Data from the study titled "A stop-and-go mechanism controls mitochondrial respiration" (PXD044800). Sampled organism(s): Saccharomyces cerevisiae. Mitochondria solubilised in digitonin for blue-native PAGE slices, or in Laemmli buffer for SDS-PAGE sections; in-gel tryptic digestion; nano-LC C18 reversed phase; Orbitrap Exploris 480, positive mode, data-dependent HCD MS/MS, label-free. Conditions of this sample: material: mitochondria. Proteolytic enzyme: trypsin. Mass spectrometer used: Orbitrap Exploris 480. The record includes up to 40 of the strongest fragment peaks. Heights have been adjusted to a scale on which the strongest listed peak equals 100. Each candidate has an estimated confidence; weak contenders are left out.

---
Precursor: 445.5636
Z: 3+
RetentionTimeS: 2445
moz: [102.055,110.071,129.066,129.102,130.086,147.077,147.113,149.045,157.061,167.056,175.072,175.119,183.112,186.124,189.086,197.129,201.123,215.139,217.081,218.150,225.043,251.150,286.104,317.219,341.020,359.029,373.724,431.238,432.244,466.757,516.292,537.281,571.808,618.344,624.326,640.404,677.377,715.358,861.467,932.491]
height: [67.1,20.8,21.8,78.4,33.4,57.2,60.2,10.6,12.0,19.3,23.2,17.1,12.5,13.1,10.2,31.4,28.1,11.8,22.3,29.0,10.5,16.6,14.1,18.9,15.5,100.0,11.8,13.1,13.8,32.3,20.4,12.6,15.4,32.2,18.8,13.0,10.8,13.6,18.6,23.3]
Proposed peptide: SSEVADKSVDVAK (0.99)
Modified residues: none; Chemical formula: C55H95N15O23; Monoisotopic mass: 1333.6725 Da; Matched intensity: 63%; Cleavages seen: 11 of 12; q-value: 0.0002; Source protein: Mitochondrial inner membrane i-AAA protease supercomplex subunit YME1 (YME1, P32795); Position in protein: 263-275; Taxon: Saccharomyces cerevisiae; Neutral mass: 1333.669 Da
Ion assignments:
- imm. E, 102.055
- y1-H2O+, 129.102
- y1-NH3+, 130.086
- a2+, 147.077
- y1+, 147.113
- b2-H2O+, 157.061
- b2+, 175.072
- internal SE-CO, 189.086
- y2-NH3+, 201.123
- internal SE, 217.081
- y2+, 218.150
- b3-H2O+, 286.104
- y3+, 317.219
- y7++, 373.724
- y8++, 431.238
- y4+, 432.244
- y9++, 466.757
- y10++, 516.292
- y11-H2O++, 571.808
- y6+, 618.344
- y12++, 624.326
- y8+, 861.467